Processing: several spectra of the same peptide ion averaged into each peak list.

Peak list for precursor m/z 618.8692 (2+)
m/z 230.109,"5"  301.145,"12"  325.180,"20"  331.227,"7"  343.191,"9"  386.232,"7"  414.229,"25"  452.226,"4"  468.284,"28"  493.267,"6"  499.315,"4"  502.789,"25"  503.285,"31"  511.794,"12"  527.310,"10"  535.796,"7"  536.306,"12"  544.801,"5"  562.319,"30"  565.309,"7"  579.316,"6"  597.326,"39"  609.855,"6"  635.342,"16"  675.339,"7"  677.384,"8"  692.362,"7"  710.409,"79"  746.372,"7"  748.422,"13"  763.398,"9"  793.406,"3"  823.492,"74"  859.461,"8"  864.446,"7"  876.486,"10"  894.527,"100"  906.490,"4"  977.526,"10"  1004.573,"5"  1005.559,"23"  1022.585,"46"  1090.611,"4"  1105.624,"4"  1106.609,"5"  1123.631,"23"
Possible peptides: {"ITQAILEHALK": "99%"}
Mods: none; Chemical formula: C56H97N15O16; Calculated mass: 1235.7238 Da; Residues whose order the peaks leave open: none
Peak identities: 894.527 [y8]; 710.409 [y6]; 823.492 [y7]; 1022.585 [y9]; 597.326 [y5]; 503.285 [y9-NH3²⁺]; 562.319 [y10²⁺]; 468.284 [y4]; 414.229 [b4]; 502.789 [y9-H2O²⁺]; 1005.559 [y9-NH3]; 1123.631 [y10]; 325.180 [b3-H2O]; 511.794 [y9²⁺]; 301.145 [TQA internal]; 977.526 [b9]; 527.310 [b5]; 343.191 [b3]; 331.227 [y3]; 386.232 [a4]; 609.855 [prec-H2O²⁺]; 579.316 [y5-H2O]; 493.267 [ILEH internal]; 230.109 [TQ internal]; 1004.573 [y9-H2O]; 1106.609 [y10-NH3]; 1090.611 [b10]; 499.315 [a5]; 906.490 [b8]; 1105.624 [y10-H2O]

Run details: Organism of origin: Zea mays. The technique used to fragment the peptides was CID.